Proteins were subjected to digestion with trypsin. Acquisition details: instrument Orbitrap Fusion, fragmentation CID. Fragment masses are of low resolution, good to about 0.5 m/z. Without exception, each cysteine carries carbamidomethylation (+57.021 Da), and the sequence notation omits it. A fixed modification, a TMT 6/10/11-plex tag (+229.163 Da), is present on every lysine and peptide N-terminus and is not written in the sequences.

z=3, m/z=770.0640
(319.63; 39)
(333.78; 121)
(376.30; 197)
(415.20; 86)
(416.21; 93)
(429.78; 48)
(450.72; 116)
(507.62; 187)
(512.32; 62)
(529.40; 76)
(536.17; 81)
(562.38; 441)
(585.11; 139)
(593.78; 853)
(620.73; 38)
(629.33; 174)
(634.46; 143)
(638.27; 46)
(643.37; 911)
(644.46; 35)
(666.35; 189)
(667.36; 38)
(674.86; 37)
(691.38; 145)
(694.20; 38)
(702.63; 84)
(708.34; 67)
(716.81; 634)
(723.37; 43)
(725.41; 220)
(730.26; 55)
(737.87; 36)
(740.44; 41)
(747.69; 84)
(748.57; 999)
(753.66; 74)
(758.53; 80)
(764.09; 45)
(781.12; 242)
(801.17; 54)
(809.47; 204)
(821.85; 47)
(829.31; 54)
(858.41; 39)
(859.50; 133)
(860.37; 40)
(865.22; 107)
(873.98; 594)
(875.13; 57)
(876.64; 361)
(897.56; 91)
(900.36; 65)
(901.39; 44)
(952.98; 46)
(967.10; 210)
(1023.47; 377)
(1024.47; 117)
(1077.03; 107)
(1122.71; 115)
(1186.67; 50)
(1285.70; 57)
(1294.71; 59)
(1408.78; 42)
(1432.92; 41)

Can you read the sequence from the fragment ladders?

With m/z 770.0640 and charge 3+, the precursor has a neutral mass of 2307.170 Da.

Stepping through the y ions from the C-terminus, beginning from water plus a proton (19.018):
y1 376.30: +357.28 = K(+229.16)
y2 562.38: +186.08 = W
y3 691.38: +129.00 = E
y4 748.57: +57.19 = G
y5 876.64: +128.07 = Q
y6 1023.47: +146.83 = F
y7 1122.71: +99.24 = V
y9 1294.71: +172.00 = a gap that fits A + T, or D + G (order open)
y10 1408.78: +114.07 = N
Taking the last y ion from MH+ leaves 899.40 = residues left unassigned

Starting from a proton (1.007), the b series reads from the N-terminus:
b 416.21: +415.20 = a gap that fits W, or A + D, or E + G, or S + V, after taking off the terminal +229.16 (order open)
b 529.40: +113.19 = L/I
b 666.35: +136.95 = H
b 829.31: +162.96 = Y
b 900.36: +71.05 = A
b 1186.67: +286.31 = residues left unassigned
b 1285.70: +99.03 = V
b 1432.92: +147.22 = F

Together the steps give [gap 415.20]LHYAN[gap 172.00]VFQGEWK, with each open stretch written as its mass. Any L could be I.

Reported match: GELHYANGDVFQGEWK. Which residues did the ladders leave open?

[+229.1629]-GE weighs 415.227, for the gap of 415.20.
GD weighs 172.048, for the gap of 172.00.
The whole peptide comes to 2307.169 Da, against 2307.170 measured.

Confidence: almost certain
Marked peaks: 376.30 [y1] | 562.38 [y2] | 691.38 [y3] | 748.57 [y4] | 876.64 [y5] | 1023.47 [y6] | 1122.71 [y7] | 1294.71 [y9] | 1408.78 [y10] | 740.44 [y11^2+] | 821.85 [y12^2+] | 674.86 [y15^3+] | 416.21 [b2] | 529.40 [b3] | 666.35 [b4] | 333.78 [b4^2+] | 829.31 [b5] | 415.20 [b5^2+] | 900.36 [b6] | 450.72 [b6^2+] | 507.62 [b7^2+] | 536.17 [b8^2+] | 1186.67 [b9] | 593.78 [b9^2+] | 1285.70 [b10] | 643.37 [b10^2+] | 1432.92 [b11] | 716.81 [b11^2+] | 781.12 [b12^2+] | 809.47 [b13^2+] | 873.98 [b14^2+] | 967.10 [b15^2+] | 858.41 [y5-H2O] | 859.50 [y5-NH3] | 634.46 [b10-H2O^2+] | 865.22 [b14-H2O^2+] | 667.36 [b4 isotope] | 860.37 [y5-NH3 isotope] | 901.39 [b6 isotope] | 1024.47 [y6 isotope]